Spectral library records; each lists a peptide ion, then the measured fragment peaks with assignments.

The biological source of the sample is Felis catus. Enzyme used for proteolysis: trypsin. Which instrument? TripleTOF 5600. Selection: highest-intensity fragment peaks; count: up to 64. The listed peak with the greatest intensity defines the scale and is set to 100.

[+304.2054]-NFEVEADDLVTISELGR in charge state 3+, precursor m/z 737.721
136.077=14
143.112=12
145.104=17
158.090=19 y1-NH3
175.117=23 y1
187.142=15
201.123=17 internal VT
201.189=13
215.139=18 internal TI
219.192=12
229.117=13 internal EV
232.141=13 y2
274.274=39
305.211=19 tag ion
312.157=14 internal ISE-H2O
328.193=12 y3-NH3
330.165=13 internal ISE
345.223=26 y3
348.185=13
419.250=42 b1
419.263=21
451.318=18
474.282=14
538.328=12 a2
544.268=19 y5-NH3
561.301=55 y5
566.307=25
566.325=19 b2
566.350=14
635.340=12
662.371=18
667.367=19 a3
674.357=14
674.395=40 y6
694.354=19
695.350=47
695.370=74 b3
749.411=13
753.381=13
762.430=12
775.427=100 y7
775.454=54
775.477=15
794.417=21
794.444=57 b4
856.505=13 y8-H2O
874.457=18
874.488=38
874.508=57 y8
874.533=21
895.498=17
923.438=15
923.479=57 b5
962.525=12
987.584=15 y9
994.516=13 b6
1005.530=17
1217.644=22 y11
1223.568=13
1224.531=26
1224.558=50 b8
1224.590=35
1224.632=19
1337.656=18 b9
Assignment confidence: 99%